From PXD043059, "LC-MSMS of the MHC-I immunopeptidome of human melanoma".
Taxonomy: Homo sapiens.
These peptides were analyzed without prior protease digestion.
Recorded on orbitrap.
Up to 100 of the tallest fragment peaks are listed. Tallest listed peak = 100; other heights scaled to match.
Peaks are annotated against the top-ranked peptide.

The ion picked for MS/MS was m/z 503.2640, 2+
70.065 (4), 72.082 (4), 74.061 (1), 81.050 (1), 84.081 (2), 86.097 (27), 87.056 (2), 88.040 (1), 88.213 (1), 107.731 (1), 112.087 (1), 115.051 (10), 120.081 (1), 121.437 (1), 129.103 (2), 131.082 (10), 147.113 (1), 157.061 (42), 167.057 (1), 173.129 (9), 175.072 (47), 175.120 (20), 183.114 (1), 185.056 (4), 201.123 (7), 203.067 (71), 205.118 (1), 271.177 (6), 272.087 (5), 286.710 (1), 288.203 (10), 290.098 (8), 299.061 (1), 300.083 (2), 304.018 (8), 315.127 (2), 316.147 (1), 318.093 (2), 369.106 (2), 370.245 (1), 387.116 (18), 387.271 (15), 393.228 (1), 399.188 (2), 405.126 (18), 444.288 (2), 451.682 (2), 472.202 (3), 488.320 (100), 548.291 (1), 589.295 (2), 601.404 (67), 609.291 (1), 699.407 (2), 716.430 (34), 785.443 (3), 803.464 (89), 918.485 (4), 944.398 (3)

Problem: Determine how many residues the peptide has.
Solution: Length: 9 residues.

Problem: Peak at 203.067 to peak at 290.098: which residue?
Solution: Observed difference: 87.031. Matching residue: serine (S). Residue mass: 87.032.

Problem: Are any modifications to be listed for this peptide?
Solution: No.

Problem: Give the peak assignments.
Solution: 175.120 y1; 288.203 y2; 387.271 y3; 488.320 y4; 601.404 y5; 716.430 y6; 803.464 y7; 918.485 y8; 203.067 b2; 290.098 b3; 405.126 b4; 271.177 y2-NH3; 370.245 y3-NH3; 699.407 y6-NH3; 393.228 y7-H2O^2; 185.056 b2-H2O; 272.087 b3-H2O; 387.116 b4-H2O; 175.072 a2; 173.129 int. TV-CO; 183.114 int. TV-H2O; 201.123 int. TV; 300.083 int. DSD-H2O; 318.093 int. DSD; 72.082 immonium V; 74.061 immonium T; 86.097 immonium L/I; 88.040 immonium D; 112.087 immonium R-NH3

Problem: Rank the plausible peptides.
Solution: SDSDITVLR
Assignment confidence: 99%
Other contenders: none in contention

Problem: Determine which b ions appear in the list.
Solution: b2, b3 and b4.

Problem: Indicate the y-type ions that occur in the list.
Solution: y1, y2, y3, y4, y5, y6, y7 and y8.

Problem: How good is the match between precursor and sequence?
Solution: m/z (calc) = 503.2642; error = -0.4 ppm.